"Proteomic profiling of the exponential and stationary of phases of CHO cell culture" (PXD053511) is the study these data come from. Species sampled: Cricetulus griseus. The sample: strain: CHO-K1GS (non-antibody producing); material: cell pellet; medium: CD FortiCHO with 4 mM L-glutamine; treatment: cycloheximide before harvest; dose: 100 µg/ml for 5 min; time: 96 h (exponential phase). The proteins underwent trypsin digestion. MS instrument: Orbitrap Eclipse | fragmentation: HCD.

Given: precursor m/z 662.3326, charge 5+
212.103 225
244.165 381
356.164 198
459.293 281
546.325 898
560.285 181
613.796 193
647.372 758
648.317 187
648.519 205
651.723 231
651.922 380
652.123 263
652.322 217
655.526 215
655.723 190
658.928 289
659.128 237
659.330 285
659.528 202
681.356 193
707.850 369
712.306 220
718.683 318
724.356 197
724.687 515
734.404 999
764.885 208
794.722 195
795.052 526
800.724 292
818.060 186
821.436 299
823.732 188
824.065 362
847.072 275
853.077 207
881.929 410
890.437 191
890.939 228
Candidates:
1. QTFTHNPLLQHNPNHPPNTPNSSSTSSKPK, probability 0.90
Calculated monoisotopic mass: 3306.6130 Da
Precursor mass error: +4.1 ppm
Matched intensity: 58%
Bonds covered: 10 of 29
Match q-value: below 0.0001
Precursor neutral mass: 3306.627 Da
Labelled peaks:
212.103  b(2)-H2O
244.165  y(2)
356.164  b(6)-H2O^2+
459.293  y(4)
546.325  y(5)
560.285  y(11)^2+
647.372  y(6)
658.928  p-NH3^5+
659.128  p-NH3^5+ isotope
659.330  p-NH3^5+ 2nd isotope
659.528  p-NH3^5+ 3rd isotope
707.850  b(12)-NH3^2+
712.306  b(6)-NH3
734.404  y(7)
764.885  b(13)^2+
800.724  b(21)^3+
821.436  y(8)
881.929  b(15)-NH3^2+
890.437  b(15)^2+
890.939  b(15)^2+ isotope